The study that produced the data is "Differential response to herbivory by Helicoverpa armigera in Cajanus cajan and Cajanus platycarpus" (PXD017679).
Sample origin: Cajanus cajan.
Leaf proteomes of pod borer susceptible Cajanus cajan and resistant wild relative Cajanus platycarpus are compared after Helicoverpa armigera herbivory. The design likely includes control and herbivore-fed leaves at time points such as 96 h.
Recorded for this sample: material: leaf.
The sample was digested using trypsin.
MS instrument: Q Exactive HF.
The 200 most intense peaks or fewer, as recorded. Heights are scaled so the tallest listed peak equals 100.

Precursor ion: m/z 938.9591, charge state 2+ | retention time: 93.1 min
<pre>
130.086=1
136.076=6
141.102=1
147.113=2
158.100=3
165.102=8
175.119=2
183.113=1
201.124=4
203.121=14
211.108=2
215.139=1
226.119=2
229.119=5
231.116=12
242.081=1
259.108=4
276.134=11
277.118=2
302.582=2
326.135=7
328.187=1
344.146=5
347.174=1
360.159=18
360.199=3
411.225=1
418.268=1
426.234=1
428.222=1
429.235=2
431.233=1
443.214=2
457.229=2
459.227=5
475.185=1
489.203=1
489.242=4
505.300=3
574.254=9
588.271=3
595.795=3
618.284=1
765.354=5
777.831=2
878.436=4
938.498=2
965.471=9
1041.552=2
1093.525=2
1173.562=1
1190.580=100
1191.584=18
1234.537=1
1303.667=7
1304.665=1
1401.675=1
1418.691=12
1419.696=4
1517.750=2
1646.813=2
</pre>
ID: MVEVDIPQSLFEEQGR
Confidence: 99%
Modifications: none; Elemental formula: C81H129N21O28S; Calculated monoisotopic mass: 1875.9037 Da; Mass error: -0.0 ppm; Share of listed intensity explained: 83%; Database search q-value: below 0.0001; Precursor neutral mass: 1875.904 Da; Order not fixed by the main ion series: M1-V2, Q14-G15
Annotated peaks: y1 (175.119); y3 (360.199); y4 (489.242); y5 (618.284); y6 (765.354); y7 (878.436); y8 (965.471); y9 (1093.525); y10 (1190.580); y10^2 (595.795); y11 (1303.667); y12 (1418.691); y13 (1517.750); y14 (1646.813); b2 (231.116); b3 (360.159); b4 (459.227); b5 (574.254); y10-NH3 (1173.562); y12-NH3 (1401.675); a2 (203.121); a4 (431.233); SL-H2O internal (183.113); SL internal (201.124); VE-H2O internal (211.108); PQ internal (226.119); VE internal (229.119); FE-H2O internal (259.108); FE internal (277.118); EVD-H2O internal (326.135); VEV internal (328.187); EVD internal (344.146); IPQS internal (426.234); VEVD internal (443.214); EVDI internal (457.229); y10 isotope (1191.584); y11 isotope (1304.665); y12 isotope (1419.696)